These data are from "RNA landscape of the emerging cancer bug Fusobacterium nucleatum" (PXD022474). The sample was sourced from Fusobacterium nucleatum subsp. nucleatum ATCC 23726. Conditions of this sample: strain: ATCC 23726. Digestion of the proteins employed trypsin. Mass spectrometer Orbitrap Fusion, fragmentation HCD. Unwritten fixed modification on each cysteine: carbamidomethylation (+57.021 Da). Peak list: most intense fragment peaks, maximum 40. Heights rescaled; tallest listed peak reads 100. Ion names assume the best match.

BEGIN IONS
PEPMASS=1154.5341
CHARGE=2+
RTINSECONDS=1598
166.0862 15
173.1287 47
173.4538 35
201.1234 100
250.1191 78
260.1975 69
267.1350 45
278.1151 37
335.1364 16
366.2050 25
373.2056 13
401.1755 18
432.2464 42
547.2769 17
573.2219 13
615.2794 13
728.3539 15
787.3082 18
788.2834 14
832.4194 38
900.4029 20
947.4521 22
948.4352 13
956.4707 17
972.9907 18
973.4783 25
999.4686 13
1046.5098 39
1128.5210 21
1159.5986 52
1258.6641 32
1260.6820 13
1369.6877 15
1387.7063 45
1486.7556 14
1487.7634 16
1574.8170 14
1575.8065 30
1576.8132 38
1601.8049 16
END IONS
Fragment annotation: 260.1975 y2 +IK | 432.2464 y4 +GD | 547.2769 y5 +N(+0.98) | 832.4194 y7 +RE | 947.4521 y8 +D | 1046.5098 y9 +V | 1159.5986 y10 +I | 1258.6641 y11 +V | 1387.7063 y12 +E | 1486.7556 y13 +V | 278.1151 b2 +NY | 335.1364 b3 +G | 1369.6877 y12-H2O | 250.1191 a2 | 1487.7634 y13 M+1
Proposed peptide: NYGEDENVEVIVDREN(+0.98)GDIK
Match confidence: 0.98
Elemental formula: C96H150N26O40
Mass error: +1.5 ppm
Bonds covered: 12 of 19
Protein: Transcription termination/antitermination protein NusA (nusA, D5RDJ3)
Protein positions: 42-61
Neutral mass: 2307.054 Da